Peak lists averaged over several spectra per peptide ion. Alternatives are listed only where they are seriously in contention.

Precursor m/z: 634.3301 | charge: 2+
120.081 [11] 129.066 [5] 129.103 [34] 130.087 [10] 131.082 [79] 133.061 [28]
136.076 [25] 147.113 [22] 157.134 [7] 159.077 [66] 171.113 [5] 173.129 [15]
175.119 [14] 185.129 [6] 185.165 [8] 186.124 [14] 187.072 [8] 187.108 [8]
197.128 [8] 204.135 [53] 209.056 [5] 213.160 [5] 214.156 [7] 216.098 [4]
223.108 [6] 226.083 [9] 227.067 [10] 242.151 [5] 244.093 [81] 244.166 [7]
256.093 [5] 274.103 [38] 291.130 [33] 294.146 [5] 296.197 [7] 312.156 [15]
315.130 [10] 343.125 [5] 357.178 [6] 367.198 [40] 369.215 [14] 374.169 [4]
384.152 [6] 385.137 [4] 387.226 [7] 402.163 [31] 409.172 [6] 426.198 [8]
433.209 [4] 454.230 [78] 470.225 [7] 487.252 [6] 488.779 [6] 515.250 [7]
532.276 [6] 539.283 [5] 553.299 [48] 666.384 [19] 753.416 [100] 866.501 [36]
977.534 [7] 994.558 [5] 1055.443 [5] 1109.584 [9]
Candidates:
1) SADQISIVSYGK	99%
Chemical formula: C55H90N14O20
Protein: Peptidoglycan-associated lipoprotein (pal, P0A912)
Residues whose order the peaks leave open: S1-A2
Identified fragments:
129.10 y1-H2O
130.09 y1-NH3
131.08 a2
136.08 Imm-Y
147.11 y1
159.08 b2
185.17 internal IV-CO
186.12 y2-H2O
187.07 internal AD
187.11 y2-NH3
204.14 y2
213.16 internal IV
214.16 internal QI-CO
216.10 internal DQ-CO
242.15 internal QI
244.09 internal DQ
256.09 b3-H2O
274.10 b3
315.13 internal ADQ
357.18 internal DQI
367.20 y3
374.17 a4
384.15 b4-H2O
385.14 b4-NH3
387.23 internal SIVS
402.16 b4
454.23 y4
487.25 a5
488.78 y9-H2O^2
515.25 b5
553.30 y5
666.38 y6
753.42 y7
866.50 y8
977.53 y9-NH3
994.56 y9
1109.58 y10

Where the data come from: Species: Escherichia coli. These are HCD spectra.